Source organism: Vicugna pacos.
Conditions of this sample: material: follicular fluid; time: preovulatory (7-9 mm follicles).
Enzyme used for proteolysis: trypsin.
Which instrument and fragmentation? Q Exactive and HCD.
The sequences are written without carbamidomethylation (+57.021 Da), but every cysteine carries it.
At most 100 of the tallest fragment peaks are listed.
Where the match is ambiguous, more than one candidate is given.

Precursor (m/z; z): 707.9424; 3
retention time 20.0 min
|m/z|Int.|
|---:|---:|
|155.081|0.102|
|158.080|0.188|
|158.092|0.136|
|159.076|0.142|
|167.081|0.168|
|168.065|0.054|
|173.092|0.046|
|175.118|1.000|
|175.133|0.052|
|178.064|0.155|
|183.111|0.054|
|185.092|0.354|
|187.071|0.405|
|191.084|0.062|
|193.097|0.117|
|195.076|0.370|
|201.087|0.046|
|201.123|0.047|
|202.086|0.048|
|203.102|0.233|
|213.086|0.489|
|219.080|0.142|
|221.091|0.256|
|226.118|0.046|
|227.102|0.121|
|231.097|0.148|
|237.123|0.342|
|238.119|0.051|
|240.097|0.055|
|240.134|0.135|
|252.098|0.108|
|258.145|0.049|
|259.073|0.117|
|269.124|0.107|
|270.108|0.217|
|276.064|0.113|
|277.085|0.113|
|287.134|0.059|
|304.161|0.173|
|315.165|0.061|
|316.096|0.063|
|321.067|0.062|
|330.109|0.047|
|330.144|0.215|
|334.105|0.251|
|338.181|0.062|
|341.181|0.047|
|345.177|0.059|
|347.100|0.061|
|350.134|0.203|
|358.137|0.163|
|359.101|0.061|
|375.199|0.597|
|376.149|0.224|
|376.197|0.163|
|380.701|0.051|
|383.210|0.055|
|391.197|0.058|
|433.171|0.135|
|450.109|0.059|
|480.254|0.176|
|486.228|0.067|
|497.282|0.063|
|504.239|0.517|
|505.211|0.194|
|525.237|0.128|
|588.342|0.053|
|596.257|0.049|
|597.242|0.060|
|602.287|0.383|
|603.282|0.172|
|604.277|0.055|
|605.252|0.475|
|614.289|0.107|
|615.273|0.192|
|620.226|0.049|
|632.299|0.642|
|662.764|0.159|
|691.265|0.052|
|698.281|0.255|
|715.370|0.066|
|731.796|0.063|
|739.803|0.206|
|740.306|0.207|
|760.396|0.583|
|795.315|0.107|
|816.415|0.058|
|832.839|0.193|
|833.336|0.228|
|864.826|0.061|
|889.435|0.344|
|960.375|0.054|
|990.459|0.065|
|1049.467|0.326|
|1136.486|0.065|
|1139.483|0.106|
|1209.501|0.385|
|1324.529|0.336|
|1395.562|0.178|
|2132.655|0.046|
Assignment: ETYGEM[Oxidation]ADCCEKQEAER
Posterior probability: 0.99
Modified residues: oxidation on M6
Molecular formula: C82H128N24O36S3
Precursor error: -1.5 ppm
Intensity explained: 65%
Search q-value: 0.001
Marked peaks:
| m/z | ion |
|---|---|
| 175.12 | y1 |
| 632.30 | y5 |
| 375.20 | y3 |
| 760.40 | y6 |
| 504.24 | y4 |
| 213.09 | b2-H2O |
| 605.25 | y9^2 |
| 187.07 | GE internal |
| 1209.50 | y9 |
| 889.44 | y7 |
| 1324.53 | y10 |
| 1049.47 | y8 |
| 221.09 | YG internal |
| 698.28 | y11^2 |
| 334.11 | GEM[Oxidation] internal |
| 203.10 | a2 |
| 833.34 | y14-CH4SO^2 isotope |
| 376.15 | b3-H2O |
| 350.13 | YGE internal |
| 832.84 | y14-CH4SO^2 |
| 615.27 | y5-NH3 |
| 1395.56 | y11 |
| 304.16 | y2 |
| 662.76 | y10^2 |
| 231.10 | b2 |
| 219.08 | M[Oxidation]A internal |
| 159.08 | GE-CO internal |
| 158.09 | y1-NH3 |
| 240.13 | EK-H2O internal |
| 433.17 | b4-H2O |
| 525.24 | y8^2 |
| 259.07 | EM[Oxidation]-H2O internal |
| 193.10 | YG-CO internal |
| 276.06 | DC internal |
| 277.09 | EM[Oxidation] internal |
| 614.29 | y5-H2O |
| 486.23 | y4-H2O |
| 316.10 | GEM[Oxidation]-H2O internal |
| 191.08 | M[Oxidation]A-CO internal |
| 321.07 | CC internal |
| 347.10 | ADC internal |
| 864.83 | y14^2 |
| 287.13 | y2-NH3 |
| 450.11 | CCE internal |
| 380.70 | y6^2 |
| 258.15 | EK internal |
| 201.09 | EA internal |
| 173.09 | EA-CO internal |